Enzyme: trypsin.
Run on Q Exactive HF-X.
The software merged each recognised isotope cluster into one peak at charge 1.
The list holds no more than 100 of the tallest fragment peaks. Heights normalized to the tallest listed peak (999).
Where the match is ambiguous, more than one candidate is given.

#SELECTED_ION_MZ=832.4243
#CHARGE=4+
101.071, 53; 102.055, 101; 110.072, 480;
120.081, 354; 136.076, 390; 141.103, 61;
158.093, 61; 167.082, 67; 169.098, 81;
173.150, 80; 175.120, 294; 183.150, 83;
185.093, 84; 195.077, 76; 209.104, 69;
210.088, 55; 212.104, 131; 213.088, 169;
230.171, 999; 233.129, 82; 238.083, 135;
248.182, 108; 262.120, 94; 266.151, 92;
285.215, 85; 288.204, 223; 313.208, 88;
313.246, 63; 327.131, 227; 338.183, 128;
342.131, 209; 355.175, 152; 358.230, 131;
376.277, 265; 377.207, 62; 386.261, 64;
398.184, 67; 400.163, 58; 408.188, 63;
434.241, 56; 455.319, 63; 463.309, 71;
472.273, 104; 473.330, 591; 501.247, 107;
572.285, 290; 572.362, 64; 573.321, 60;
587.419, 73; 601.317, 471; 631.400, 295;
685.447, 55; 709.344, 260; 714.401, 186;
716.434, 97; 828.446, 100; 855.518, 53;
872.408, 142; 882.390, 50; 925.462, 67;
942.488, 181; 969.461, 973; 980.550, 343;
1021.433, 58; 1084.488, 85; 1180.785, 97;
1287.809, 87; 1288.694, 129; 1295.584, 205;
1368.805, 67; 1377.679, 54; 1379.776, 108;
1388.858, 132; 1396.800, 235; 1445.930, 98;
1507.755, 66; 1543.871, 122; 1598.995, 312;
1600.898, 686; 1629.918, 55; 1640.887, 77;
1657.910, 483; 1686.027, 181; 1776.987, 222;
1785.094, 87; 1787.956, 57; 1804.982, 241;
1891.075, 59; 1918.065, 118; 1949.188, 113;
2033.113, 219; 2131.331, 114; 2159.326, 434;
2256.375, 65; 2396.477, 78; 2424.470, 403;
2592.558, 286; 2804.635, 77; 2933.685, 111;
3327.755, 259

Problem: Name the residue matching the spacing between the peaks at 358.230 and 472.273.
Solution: The distance between the peaks is 114.043, which fits the residue mass of asparagine (N), 114.043.

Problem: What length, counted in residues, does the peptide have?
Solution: 23 amino acid residues.

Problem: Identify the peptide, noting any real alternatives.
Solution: (+229.16)-QNEINNPK(+229.16)FNFLNPNDPYHAYYR - very strong, 99%

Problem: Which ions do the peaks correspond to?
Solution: 101.071 is imm Q, 102.055 is imm E, 110.072 is imm H, 120.081 is imm F, 136.076 is imm Y, 158.093 is y1-NH3, 175.120 is y1, 230.171 is tag ion, 327.131 is int PND, 338.183 is y2, 355.175 is y5 2+, 358.230 is b1, 398.184 is int PYH, 472.273 is b2, 501.247 is y3, 572.285 is y4, 573.321 is a3, 601.317 is b3, 709.344 is y5, 714.401 is b4, 716.434 is int NPK(+229.16)F, 828.446 is b5, 872.408 is y6, 925.462 is b6-NH3, 942.488 is b6, 969.461 is y7, 1084.488 is y8, 1295.584 is y10, 1368.805 is a8, 1379.776 is b8-NH3, 1396.800 is b8, 1543.871 is b9, 1629.918 is a10, 1640.887 is b10-NH3, 1657.910 is b10, 1776.987 is a11, 1787.956 is b11-NH3, 1804.982 is b11, 1918.065 is b12

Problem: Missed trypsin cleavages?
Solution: Missed cleavages: 1; C-terminal to K8.

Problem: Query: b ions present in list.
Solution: b1, b2, b3, b4, b5, b6, b8, b9, b10, b11 and b12.